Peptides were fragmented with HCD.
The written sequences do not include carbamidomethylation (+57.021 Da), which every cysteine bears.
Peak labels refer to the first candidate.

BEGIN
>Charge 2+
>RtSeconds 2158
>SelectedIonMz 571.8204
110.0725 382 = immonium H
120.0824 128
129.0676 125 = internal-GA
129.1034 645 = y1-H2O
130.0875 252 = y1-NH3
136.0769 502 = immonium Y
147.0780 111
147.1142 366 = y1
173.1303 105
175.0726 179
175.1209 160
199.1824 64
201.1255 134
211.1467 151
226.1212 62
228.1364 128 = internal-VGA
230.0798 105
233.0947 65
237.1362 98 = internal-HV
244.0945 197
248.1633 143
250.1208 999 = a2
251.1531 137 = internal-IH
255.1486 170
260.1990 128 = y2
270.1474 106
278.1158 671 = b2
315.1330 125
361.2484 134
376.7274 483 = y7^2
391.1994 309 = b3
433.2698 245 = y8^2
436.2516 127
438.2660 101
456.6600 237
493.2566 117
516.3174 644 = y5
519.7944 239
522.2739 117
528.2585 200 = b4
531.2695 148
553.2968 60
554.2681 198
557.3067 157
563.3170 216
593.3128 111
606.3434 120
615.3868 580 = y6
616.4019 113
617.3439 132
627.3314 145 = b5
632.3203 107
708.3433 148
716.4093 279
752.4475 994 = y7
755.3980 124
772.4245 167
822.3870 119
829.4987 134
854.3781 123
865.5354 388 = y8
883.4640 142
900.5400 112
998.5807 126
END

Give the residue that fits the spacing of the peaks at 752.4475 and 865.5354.
They sit 113.0879 apart, and that matches leucine or isoleucine (L/I) (residue mass 113.0841).

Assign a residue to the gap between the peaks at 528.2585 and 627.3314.
Subtraction gives 99.0729, which matches the residue mass of valine (V) (99.0684).

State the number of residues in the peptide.
The peptide is 10 residues long.

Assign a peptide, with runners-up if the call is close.
NYIHVGAQLK, probability 99%